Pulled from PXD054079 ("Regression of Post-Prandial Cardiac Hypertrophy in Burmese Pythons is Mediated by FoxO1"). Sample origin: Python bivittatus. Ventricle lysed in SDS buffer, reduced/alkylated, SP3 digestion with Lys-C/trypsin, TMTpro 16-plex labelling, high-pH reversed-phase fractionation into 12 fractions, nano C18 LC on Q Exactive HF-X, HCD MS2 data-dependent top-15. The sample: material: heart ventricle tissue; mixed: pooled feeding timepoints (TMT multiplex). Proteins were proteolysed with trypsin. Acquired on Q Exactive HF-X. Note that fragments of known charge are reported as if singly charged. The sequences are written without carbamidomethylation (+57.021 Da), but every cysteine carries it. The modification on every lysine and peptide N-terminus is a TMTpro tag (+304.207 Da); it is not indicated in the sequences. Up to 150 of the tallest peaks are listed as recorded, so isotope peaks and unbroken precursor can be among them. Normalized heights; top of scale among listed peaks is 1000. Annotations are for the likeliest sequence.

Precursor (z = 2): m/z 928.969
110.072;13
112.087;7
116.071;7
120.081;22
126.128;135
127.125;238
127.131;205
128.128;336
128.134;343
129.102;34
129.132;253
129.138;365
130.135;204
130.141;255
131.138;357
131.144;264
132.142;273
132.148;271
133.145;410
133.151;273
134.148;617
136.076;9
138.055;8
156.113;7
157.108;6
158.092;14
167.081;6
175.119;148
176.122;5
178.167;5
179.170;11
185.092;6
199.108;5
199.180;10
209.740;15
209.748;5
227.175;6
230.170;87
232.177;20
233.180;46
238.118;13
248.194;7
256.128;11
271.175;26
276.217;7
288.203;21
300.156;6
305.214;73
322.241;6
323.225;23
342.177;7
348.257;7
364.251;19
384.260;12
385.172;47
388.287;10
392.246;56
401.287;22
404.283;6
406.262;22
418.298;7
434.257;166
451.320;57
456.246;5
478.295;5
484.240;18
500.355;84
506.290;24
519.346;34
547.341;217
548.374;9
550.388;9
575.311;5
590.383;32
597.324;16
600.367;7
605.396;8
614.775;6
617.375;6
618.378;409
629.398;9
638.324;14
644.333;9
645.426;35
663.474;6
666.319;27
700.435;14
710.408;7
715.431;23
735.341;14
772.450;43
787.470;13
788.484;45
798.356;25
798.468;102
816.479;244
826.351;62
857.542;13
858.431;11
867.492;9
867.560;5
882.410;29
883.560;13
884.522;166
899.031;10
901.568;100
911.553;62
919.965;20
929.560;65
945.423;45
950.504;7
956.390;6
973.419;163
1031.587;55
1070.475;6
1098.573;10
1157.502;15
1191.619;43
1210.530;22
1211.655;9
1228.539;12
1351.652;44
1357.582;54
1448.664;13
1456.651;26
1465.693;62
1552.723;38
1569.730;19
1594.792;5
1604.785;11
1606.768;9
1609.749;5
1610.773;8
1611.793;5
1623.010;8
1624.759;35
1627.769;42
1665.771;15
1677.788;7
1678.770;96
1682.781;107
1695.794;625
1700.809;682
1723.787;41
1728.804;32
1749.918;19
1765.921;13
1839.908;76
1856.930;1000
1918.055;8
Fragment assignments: y1 +R at 175.119 | y2 +I at 288.203 | y3 +L at 401.287 | y4 +V at 500.355 | y5 +E at 629.398 | y6 +A at 700.435 | y7 +S at 787.470 | y8 +P at 884.522 | y9 +F at 1031.587 | y10 +C at 1191.619 | y11 +C at 1351.652 | y12 +N at 1465.693 | b1 +S at 392.246 | b2 +N at 506.290 | b3 +C at 666.319 | b4 +C at 826.351 | b5 +F at 973.419 | b6 +P at 1070.475 | b7 +S at 1157.502 | b8 +A at 1228.539 | b9 +E at 1357.582 | b10 +V at 1456.651 | b11 +L at 1569.730 | y1-H2O at 157.108 | y1-NH3 at 158.092 | y2-NH3 at 271.175 | y3-NH3 at 384.260 | y8-NH3 at 867.492 | y12-NH3 at 1448.664 | b5-NH3 at 956.390 | b8-H2O at 1210.530 | a1 at 364.251 | a2 at 478.295 | a3 at 638.324 | a4 at 798.356 | a5 at 945.423 | precursor-H2O^2 at 919.965 | precursor at 1856.930 | internal-PSA-H2O at 238.118 | internal-PSA at 256.128 | internal-AEV at 300.156 | internal-PSAE at 385.172 | internal-PSAEV at 484.240 | internal-PSAEVL at 597.324 | Imm-R-NH3 at 112.087 | Imm-F at 120.081 | cleaved tag at 305.214 | reporter ion at 126.128 | reporter ion at 127.125 | reporter ion at 127.131 | reporter ion at 128.128 | reporter ion at 128.134 | reporter ion at 129.132 | reporter ion at 129.138 | reporter ion at 130.135 | reporter ion at 130.141 | reporter ion at 131.138 | reporter ion at 131.144 | reporter ion at 132.142 | reporter ion at 132.148 | reporter ion at 133.145 | reporter ion at 133.151 | reporter ion at 134.148 | y1 iso1 at 176.122
Best hit: SNCCFPSAEVLIR (high, 99%)
Chemical formula: C73[13C]7H130N20[15N]2O24S2; Calculated monoisotopic mass: 1855.9245 Da; Matched intensity: 64%; Backbone bonds with an ion: 12 of 12; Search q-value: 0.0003; Protein: von Willebrand factor A domain-containing protein 7-like (LOC112541839, A0A9F5J7N9); Species: Python bivittatus; Stretches of unproven order: none